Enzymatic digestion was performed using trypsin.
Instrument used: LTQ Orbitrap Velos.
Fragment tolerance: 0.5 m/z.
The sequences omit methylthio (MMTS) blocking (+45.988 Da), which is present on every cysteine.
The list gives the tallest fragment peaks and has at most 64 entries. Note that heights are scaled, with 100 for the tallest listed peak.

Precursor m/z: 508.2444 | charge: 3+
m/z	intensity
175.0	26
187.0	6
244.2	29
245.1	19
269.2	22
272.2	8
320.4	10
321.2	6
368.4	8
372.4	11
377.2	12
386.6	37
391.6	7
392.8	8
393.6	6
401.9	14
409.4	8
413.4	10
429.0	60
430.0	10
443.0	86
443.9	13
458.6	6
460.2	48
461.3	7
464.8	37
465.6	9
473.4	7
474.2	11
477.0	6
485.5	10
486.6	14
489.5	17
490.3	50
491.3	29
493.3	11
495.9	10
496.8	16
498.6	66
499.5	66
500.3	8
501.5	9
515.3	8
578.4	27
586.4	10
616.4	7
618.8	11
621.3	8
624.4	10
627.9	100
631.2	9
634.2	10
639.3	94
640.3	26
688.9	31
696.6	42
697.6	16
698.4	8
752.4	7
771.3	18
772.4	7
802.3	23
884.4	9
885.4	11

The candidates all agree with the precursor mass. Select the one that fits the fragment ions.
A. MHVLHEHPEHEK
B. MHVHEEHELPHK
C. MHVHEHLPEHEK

Answer: C

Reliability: near certain, 99%
Annotation:
y5: 639.3
y5++: 320.4
y6: 752.4
y9++: 578.4
y10++: 627.9
y11++: 696.6
y11+++: 464.8
b2: 269.2
b5: 634.2
b6: 771.3
b6++: 386.6
b7: 884.4
b7++: 443.0
b10++: 624.4
b11++: 688.9
y5-H2O: 621.3
y5 iso1: 640.3
b6 iso1: 772.4